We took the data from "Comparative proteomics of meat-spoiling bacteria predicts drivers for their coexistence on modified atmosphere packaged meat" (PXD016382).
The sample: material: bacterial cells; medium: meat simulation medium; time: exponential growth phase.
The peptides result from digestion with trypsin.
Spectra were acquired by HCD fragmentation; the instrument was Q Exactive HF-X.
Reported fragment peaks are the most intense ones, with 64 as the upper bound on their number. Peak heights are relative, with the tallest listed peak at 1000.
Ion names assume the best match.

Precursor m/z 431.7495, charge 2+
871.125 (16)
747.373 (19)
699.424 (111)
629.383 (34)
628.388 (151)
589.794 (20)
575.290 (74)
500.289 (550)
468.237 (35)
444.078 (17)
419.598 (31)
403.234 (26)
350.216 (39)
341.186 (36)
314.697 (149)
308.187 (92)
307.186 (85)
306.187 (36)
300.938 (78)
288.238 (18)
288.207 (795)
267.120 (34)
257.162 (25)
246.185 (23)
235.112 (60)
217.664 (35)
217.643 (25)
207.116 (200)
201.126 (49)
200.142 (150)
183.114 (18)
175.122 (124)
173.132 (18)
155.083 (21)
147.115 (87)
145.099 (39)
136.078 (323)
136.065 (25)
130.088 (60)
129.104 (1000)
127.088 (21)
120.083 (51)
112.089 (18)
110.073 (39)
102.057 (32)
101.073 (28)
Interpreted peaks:
- y2, 288.207
- y4, 500.289
- imm Y, 136.078
- a2, 207.116
- y5, 628.388
- int(AK), 200.142
- y5++, 314.697
- y1, 175.122
- y6, 699.424
- b5, 575.290
- b2, 235.112
- y6++, 350.216
- y5-NH3++, 306.187
- int(KPD), 341.186
- y3, 403.234
- imm R-NH3, 112.089
Putative peptide: YAKPDLR
ID confidence: 99%
Could also be: none in contention
Calculated monoisotopic mass: 861.4709 Da; Precursor error: +15.7 ppm; Share of listed intensity explained: 58%; Bond coverage: 6 of 6